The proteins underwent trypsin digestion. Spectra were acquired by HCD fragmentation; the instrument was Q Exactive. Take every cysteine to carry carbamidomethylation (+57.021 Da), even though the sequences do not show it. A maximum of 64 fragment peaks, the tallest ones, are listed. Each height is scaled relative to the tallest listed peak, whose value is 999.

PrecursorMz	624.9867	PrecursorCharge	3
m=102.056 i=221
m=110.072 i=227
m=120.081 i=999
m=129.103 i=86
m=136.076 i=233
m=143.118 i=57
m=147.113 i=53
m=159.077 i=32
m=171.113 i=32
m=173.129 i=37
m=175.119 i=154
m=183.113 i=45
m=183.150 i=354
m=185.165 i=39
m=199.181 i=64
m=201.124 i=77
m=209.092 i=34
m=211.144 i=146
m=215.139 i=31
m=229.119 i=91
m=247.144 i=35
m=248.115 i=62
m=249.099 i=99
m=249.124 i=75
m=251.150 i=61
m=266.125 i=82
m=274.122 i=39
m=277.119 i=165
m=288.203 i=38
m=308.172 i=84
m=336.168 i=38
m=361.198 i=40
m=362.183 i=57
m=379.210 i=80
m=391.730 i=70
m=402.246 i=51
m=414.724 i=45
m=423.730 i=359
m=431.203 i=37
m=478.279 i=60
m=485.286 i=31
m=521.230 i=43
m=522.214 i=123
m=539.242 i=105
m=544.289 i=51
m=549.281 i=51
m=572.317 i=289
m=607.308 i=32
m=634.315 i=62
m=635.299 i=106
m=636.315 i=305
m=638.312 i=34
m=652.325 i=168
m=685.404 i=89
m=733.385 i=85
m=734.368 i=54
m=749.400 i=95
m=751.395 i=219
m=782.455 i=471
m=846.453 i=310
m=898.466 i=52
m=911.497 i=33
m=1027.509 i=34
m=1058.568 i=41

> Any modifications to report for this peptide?
Modified: yes (oxidation on M12).

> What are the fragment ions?
102.06 immonium E; 110.07 immonium H; 120.08 immonium F; 173.13 internal LS-28; 175.12 y1; 183.11 internal LS-18; 183.15 internal PL-28; 201.12 internal LS; 211.14 internal PL; 247.14 internal VF; 248.12 b2-18; 249.10 b2-17; 249.12 internal FE-28; 251.15 internal HL; 266.13 b2; 274.12 internal LC; 277.12 internal FE; 288.20 y2; 361.20 b3-18; 362.18 b3-17; 379.21 b3; 391.73 y7-64^2+; 402.25 y3; 414.72 y7-18^2+; 423.73 y7^2+; 485.29 y4-64; 521.23 b4-18; 522.21 b4-17; 539.24 b4; 549.28 y4; 572.32 y5-64; 634.32 b5-18; 635.30 b5-17; 636.32 y5; 652.33 b5; 685.40 y6-64; 733.39 b6-18; 734.37 b6-17; 749.40 y6; 751.40 b6; 782.46 y7-64; 846.45 y7; 898.47 b7; 911.50 y8-64; 1027.51 b8; 1058.57 y9-64

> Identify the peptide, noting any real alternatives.
- QHLCLVFEPLSM(ox)NLR (near certain)

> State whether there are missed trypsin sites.
None were missed.